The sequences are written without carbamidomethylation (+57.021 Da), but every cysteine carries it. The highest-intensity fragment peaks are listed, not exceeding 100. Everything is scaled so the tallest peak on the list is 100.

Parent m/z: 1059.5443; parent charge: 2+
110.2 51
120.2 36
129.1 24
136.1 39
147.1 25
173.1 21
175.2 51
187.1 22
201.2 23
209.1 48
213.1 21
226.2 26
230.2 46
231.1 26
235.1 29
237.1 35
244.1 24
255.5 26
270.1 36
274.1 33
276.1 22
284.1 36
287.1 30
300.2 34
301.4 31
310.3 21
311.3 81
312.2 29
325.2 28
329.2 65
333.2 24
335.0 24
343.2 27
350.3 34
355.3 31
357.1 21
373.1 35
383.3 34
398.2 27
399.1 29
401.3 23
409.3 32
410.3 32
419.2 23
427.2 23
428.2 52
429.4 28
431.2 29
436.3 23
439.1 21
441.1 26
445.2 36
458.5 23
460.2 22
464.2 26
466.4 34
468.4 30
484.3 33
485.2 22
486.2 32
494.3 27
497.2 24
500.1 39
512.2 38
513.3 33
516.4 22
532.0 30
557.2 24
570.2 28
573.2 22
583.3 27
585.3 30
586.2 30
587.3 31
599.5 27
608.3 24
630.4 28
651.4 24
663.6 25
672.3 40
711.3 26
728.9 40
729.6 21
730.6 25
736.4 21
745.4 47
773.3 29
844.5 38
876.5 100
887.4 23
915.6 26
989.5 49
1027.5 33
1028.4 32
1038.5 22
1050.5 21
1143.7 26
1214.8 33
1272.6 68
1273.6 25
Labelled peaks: 147.1 = y1; 436.3 = y4; 651.4 = y6; 876.5 = y9; 989.5 = y10; 1272.6 = y13; 129.1 = b2; 230.2 = b3; 329.2 = b4; 428.2 = b5; 419.2 = y4-NH3; 557.2 = b6-H2O; 672.3 = b7-H2O; 1050.5 = p-H2O^2+; 120.2 = imm. F; 1273.6 = y13 iso1
Assignment: GATVVFDGVPADLPGANTAFAK
Certainty: probable, 90%
Next best: n/a
Molecular formula: C96H148N24O30
Monoisotopic mass: 2117.0793 Da
Matched intensity: 20%
Protein match: Virion structural protein (SPN3US_0138, G5DEN1)
Species: Salmonella phage
Neutral mass: 2117.074 Da
Stretches of unproven order: G1-A2, F6-V9, P10-D12, P14-A16, N17-T18, A19-A21

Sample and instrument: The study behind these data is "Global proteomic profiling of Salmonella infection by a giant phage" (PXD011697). Biological source: Salmonella phage SPN3US. Conditions of this sample: material: cells; medium: M9CA medium with glucose. Proteins were proteolysed with trypsin. Analysis was carried out on Orbitrap Fusion Lumos. Fragment tolerance: 0.5 m/z.